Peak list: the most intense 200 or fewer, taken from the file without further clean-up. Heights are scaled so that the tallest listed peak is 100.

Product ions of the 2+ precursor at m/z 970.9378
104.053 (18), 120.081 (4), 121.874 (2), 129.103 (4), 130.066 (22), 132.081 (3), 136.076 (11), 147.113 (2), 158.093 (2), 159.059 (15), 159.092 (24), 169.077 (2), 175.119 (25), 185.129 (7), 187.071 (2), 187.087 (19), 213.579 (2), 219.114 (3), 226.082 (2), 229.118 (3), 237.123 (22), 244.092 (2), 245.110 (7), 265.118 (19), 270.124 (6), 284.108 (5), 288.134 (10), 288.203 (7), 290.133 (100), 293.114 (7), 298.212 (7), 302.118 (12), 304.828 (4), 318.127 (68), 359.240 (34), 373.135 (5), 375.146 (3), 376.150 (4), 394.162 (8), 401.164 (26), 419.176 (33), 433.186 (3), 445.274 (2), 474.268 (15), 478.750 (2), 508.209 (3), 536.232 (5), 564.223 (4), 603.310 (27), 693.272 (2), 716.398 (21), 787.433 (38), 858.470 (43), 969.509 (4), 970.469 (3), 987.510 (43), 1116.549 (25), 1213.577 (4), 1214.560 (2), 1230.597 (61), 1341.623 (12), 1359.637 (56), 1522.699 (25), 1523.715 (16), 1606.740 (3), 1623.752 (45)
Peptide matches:
* MWTYENEEAAIEDALR (prob. 99%)
Mods: none
Monoisotopic mass: 1939.8622 Da
Precursor error: -0.6 ppm
Intensity explained: 86%
Bonds covered: 14 of 15
From protein: Leucine dehydrogenase (yqiT, P54531)
Location: 45-60
Organism: Bacillus subtilis
Observed mass: 1939.861 Da
Annotated peaks: 104.05 [M immonium] | 136.08 [Y immonium] | 158.09 [y1-NH3] | 159.09 [W immonium] | 175.12 [y1] | 185.13 [int(AI)] | 187.07 [int(DA)] | 226.08 [int(EN-H2O)] | 237.12 [int(TY-CO)] | 244.09 [int(EN)] | 265.12 [int(TY)] | 270.12 [int(WT-H2O)] | 288.13 [int(WT)] | 288.20 [y2] | 290.13 [a2] | 293.11 [int(YE)] | 318.13 [b2] | 359.24 [y3] | 373.14 [int(ENE)] | 376.15 [int(TYE-H2O)] | 394.16 [int(TYE)] | 401.16 [b3-H2O] | 419.18 [b3] | 474.27 [y4] | 564.22 [b4-H2O] | 603.31 [y5] | 693.27 [b5-H2O] | 716.40 [y6] | 787.43 [y7] | 858.47 [y8] | 987.51 [y9] | 1116.55 [y10] | 1213.58 [y11-NH3] | 1230.60 [y11] | 1341.62 [y12-H2O] | 1359.64 [y12] | 1522.70 [y13] | 1523.72 [y13 13C] | 1623.75 [y14]

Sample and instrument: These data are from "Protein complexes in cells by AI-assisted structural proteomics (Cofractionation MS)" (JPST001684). In terms of species, the sample is from Bacillus subtilis subsp. subtilis str. 168. The sample: strain: 168. Digestion enzyme: trypsin. Spectrometer: Q Exactive.